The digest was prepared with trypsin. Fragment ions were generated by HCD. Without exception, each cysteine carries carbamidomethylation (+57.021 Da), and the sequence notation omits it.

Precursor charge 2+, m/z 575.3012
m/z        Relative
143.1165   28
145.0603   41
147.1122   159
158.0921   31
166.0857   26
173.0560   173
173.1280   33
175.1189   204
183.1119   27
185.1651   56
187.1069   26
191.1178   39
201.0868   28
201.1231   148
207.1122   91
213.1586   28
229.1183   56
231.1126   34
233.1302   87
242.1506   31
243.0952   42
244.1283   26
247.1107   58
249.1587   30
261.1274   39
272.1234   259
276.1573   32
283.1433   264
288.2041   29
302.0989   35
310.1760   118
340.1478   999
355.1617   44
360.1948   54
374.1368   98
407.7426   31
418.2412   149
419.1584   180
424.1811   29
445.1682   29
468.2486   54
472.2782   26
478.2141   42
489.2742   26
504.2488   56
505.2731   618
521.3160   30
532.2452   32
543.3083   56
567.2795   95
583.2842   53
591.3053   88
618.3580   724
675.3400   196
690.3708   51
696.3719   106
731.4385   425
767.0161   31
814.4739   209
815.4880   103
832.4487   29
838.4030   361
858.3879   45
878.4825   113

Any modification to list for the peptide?
Yes, this peptide has oxidation on M4.

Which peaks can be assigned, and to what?
y6 = 618.36, y5 = 505.27, y7 = 731.44, b3 = 272.12, y8-CH4SO = 814.47, y1 = 175.12, b4 = 419.16, b2 = 173.06, y4 = 418.24, LS internal = 201.12, y8 = 878.48, M(ox)I-CO internal = 233.13, VM(ox) internal = 247.11, a5 = 504.25, VM(ox)I internal = 360.19, b5-CH4SO = 468.25, b9-H2O = 858.39, b4-CH4SO = 355.16, a2 = 145.06, M(ox)I internal = 261.13, LS-CO internal = 173.13, b5 = 532.25, y1-NH3 = 158.09, LS-H2O internal = 183.11, a3 = 244.13, y9++ = 489.27, SV internal = 187.11

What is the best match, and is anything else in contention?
{"GDVM(ox)ILSGSVR": "high, 99%"}

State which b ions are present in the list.
b2, b3, b4 and b5.

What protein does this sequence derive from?
Endonuclease MutS2 (mutS, Q6MNH7, Bdellovibrio bacteriovorus), residues 650 to 660.

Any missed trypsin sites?
Zero.

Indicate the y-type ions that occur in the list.
y1, y4, y5, y6, y7, y8 and y9.